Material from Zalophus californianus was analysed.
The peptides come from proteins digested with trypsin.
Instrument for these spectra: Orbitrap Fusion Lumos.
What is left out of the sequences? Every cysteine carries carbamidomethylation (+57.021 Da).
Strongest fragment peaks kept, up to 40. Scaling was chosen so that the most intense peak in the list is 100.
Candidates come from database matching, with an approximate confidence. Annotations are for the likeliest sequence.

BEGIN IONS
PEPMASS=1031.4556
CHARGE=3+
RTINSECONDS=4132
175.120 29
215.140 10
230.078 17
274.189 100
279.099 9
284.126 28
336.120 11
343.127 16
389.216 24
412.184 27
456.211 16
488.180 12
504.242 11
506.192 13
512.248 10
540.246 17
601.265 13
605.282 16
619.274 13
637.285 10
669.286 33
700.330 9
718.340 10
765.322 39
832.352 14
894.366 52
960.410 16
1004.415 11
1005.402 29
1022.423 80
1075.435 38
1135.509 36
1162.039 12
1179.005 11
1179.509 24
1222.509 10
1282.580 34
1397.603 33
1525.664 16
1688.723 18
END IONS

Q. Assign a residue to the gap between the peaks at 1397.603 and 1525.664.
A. A gap of 128.061 fits glutamine (Q), residue mass 128.059.

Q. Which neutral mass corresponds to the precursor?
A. Taking the proton mass 1.00728 off the m/z and then multiplying by 3 gives 3091.345 Da.

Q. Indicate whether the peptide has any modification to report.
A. None to report.

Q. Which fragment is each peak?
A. y1 +R (175.120), y2 +V (274.189), y3 +D (389.216), y4 +D (504.242), y6 +CT (765.322), y7 +E (894.366), y8 +Q (1022.423), y9 +I (1135.509), y10 +F (1282.580), y11 +D (1397.603), y12 +Q (1525.664), y13 +Y (1688.723), y20++ (1179.005), b2 +YD (279.099), b3 +G (336.120), b6 +STI (637.285), y8-H2O (1004.415), y8-NH3 (1005.402), b5-H2O (506.192), b6-H2O (619.274), b7-H2O (718.340), internal-TI (215.140), internal-PGE (284.126), internal-PGEQ (412.184), internal-PGEQGA (540.246), y20++ 13C (1179.509)

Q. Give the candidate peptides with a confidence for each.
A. YDGSTIVPGEQGAEYQDFIQECTDDVR
Est. probability: 99%

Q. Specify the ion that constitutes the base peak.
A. mz=274.189; ion=y2; description=the last 2 residues (VR), charge 1+

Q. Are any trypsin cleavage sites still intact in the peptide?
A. None.

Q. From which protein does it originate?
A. Coactosin-like protein (COTL1, A0A6J2F2G6), residues 31 to 57.